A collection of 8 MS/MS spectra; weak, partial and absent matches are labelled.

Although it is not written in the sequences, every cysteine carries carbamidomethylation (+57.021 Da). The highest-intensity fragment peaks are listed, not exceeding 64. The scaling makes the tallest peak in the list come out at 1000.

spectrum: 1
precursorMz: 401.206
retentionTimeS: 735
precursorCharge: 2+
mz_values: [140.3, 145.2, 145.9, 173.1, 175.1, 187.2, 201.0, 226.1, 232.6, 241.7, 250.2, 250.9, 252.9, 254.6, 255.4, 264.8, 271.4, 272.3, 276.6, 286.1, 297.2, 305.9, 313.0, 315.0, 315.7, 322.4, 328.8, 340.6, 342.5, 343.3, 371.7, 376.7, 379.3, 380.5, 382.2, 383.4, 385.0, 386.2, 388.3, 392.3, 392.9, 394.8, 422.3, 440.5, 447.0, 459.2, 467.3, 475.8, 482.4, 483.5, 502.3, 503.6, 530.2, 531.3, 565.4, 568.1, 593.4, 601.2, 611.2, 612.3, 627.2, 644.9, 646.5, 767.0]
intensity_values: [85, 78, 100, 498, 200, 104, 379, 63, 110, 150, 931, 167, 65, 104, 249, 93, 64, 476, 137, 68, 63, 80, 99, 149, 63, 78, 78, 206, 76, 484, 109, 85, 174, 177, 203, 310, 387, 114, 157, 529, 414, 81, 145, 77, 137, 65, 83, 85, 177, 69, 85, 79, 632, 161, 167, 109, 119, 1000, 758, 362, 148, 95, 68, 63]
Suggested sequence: unknown

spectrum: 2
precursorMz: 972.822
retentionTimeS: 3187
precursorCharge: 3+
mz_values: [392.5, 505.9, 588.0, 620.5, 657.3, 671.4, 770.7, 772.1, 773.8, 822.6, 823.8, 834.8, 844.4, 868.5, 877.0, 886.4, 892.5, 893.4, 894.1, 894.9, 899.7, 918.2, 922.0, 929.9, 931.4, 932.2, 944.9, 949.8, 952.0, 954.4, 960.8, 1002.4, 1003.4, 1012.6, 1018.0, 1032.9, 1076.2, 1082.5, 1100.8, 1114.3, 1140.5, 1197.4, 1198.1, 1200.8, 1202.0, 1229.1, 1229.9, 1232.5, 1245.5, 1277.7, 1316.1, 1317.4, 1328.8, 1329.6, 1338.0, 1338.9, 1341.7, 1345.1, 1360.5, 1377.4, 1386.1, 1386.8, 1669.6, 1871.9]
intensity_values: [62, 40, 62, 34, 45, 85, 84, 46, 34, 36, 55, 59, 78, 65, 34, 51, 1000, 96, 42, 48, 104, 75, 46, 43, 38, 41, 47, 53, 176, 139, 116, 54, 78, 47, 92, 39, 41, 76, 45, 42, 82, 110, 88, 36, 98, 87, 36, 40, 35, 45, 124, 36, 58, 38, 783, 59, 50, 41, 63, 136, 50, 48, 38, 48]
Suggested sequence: LKAMRAVTASEGEFM(ox)CVSDASIVAAASK
Match confidence: 25%
Other possibilities: LKAM(ox)RAVTASEGEFMCVSDASIVAAASK, probability 15%; something unlisted, probability 60%
The fragments leave the site open.
What each peak is for the leading candidate:
1338.0,y26++
892.5,y26+++
671.4,b6
770.7,b7
899.7,b16++
949.8,b17++
1012.6,b10-NH3
1140.5,b11-H2O
1197.4,b12-H2O

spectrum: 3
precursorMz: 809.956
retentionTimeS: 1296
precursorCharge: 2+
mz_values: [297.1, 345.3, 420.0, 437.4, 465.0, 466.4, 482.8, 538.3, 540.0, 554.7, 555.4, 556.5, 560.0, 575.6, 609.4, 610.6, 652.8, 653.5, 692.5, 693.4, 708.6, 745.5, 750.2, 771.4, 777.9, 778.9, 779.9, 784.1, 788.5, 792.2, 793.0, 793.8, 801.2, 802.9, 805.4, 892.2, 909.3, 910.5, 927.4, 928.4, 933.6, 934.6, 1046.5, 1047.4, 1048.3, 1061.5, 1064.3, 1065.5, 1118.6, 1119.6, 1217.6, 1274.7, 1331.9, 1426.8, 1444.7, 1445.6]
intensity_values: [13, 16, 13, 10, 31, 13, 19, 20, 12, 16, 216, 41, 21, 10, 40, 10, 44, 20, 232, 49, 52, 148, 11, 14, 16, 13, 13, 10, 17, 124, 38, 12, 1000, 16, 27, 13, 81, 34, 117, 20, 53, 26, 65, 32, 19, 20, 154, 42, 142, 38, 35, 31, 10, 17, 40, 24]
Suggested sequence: MRIATFNVNGLRAR
Match confidence: 60%
Other possibilities: something unlisted, probability 40%
What each peak is:
1046.5,y9
933.6,b8
1047.4,b9
1217.6,b11
609.4,b11++
1444.7,b13
555.4,b5-H2O or y5-NH3
801.2,precursor-H2O++
934.6,b8 iso1
1048.3,b9 iso1
1445.6,b13 iso1

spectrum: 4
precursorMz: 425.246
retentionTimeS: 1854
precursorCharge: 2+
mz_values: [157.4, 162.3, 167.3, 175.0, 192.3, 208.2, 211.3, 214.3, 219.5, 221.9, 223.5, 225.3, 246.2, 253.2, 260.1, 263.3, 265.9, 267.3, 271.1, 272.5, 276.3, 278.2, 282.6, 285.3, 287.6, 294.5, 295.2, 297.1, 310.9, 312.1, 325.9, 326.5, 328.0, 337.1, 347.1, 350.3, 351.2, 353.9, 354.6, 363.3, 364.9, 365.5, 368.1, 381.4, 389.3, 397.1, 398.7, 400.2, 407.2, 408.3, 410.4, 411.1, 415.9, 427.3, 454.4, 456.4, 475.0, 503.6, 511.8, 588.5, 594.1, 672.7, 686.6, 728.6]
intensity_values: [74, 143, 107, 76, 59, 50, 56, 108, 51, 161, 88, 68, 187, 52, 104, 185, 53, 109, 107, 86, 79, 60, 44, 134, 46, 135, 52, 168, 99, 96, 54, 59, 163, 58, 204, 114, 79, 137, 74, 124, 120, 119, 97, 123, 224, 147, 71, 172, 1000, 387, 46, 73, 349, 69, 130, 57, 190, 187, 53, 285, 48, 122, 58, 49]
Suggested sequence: AQFVGTVK
Match confidence: 55%
Other possibilities: something unlisted, probability 45%
What each peak is:
246.2,y2
347.1,b3 or y3
415.9,precursor-H2O++

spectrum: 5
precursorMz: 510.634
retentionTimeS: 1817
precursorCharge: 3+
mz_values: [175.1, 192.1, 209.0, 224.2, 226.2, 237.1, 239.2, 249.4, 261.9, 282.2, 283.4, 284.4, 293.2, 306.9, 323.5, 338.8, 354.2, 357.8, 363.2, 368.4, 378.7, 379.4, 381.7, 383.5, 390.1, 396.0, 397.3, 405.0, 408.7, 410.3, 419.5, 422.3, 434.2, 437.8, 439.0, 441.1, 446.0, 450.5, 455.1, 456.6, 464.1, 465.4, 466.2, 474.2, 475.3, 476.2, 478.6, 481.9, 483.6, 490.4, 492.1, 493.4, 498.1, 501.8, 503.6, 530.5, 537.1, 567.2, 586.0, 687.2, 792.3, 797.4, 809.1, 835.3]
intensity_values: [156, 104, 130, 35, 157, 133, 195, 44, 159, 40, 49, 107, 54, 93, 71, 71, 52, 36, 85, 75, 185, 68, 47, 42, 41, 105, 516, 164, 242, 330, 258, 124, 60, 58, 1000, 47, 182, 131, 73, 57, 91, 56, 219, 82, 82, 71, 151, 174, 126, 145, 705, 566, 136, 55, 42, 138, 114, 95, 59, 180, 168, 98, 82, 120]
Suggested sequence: not identified

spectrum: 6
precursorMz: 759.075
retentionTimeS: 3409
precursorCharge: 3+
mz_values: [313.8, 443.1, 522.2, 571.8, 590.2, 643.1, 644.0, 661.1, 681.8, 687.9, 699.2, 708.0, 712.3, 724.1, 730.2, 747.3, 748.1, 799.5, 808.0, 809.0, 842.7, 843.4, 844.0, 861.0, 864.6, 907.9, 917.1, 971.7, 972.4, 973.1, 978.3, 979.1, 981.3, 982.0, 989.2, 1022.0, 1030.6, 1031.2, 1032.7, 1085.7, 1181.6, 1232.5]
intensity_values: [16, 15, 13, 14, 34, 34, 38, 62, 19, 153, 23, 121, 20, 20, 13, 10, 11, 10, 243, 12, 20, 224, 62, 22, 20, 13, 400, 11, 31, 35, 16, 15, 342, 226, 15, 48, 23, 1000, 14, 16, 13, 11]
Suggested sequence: no reliable match

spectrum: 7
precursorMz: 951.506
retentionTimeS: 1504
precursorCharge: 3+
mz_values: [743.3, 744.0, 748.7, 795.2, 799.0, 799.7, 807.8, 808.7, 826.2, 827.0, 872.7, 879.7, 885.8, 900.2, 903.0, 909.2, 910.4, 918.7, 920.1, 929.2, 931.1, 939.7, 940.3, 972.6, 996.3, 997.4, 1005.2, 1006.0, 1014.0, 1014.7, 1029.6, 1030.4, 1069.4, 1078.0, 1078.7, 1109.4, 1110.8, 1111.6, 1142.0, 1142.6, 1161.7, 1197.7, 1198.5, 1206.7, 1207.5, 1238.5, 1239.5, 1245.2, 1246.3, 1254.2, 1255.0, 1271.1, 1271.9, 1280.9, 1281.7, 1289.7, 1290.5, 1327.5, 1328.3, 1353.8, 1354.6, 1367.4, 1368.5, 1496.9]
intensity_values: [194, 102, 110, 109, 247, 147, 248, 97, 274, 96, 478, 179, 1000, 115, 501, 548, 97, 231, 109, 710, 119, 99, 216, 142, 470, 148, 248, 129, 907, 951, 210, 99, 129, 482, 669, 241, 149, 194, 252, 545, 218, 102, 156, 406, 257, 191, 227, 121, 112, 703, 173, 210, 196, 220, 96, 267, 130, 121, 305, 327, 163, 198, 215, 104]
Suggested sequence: no confident match

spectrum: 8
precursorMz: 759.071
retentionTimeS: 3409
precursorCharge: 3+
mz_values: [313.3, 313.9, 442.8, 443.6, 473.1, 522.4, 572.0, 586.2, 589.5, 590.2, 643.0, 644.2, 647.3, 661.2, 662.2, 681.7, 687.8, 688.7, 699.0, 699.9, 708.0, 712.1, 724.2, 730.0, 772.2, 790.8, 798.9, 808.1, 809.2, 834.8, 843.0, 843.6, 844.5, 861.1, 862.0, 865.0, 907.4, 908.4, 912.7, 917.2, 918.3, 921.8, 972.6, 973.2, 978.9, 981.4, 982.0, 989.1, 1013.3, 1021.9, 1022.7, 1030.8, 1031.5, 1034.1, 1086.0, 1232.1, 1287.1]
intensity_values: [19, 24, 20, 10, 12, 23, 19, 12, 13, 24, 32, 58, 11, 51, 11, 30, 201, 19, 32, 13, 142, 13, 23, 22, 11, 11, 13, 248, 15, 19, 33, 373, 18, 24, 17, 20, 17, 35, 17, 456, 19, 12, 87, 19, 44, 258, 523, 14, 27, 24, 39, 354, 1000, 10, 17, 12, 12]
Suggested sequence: unknown

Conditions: Enzymatic digestion was performed using trypsin. Recorded with CID fragmentation (instrument: LTQ Orbitrap). The fragment scans are low resolution (about ±0.5 m/z).